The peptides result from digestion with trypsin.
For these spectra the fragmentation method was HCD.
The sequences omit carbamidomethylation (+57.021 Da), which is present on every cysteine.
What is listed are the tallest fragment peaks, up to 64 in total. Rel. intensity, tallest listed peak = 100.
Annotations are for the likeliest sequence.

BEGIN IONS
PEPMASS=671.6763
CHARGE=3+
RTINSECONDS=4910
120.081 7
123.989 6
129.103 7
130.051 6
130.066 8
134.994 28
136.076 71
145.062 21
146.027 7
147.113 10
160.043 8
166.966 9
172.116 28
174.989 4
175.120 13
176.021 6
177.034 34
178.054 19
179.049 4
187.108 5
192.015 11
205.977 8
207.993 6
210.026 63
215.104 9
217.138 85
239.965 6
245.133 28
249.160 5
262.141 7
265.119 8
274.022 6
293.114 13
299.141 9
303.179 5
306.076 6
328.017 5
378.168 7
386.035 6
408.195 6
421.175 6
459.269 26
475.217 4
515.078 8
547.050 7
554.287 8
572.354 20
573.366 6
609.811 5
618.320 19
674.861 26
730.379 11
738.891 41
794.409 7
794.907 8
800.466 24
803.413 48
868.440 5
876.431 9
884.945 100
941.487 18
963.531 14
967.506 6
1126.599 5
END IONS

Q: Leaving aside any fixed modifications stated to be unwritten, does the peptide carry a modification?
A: No, none.

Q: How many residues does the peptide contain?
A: Number of residues: 16.

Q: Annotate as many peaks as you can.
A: 120.08 (imm(F)), 136.08 (imm(Y)), 175.12 (y_1), 217.14 (a_2), 245.13 (b_2), 265.12 (internal YE-28), 293.11 (internal YE), 408.20 (b_3), 421.18 (internal YEQ), 554.29 (y_9(2+)), 609.81 (y_10-17(2+)), 618.32 (y_10(2+)), 674.86 (y_11(2+)), 730.38 (y_12-17(2+)), 738.89 (y_12(2+)), 794.41 (y_13-18(2+)), 794.91 (y_13-18(2+) 13C), 803.41 (y_13(2+)), 876.43 (y_14-17(2+)), 884.95 (y_14(2+)), 941.49 (y_15(2+))

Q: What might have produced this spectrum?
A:
1. MLYEQLQSNSLFNNRR (confidence 99%)

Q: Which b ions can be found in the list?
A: b2 and b3.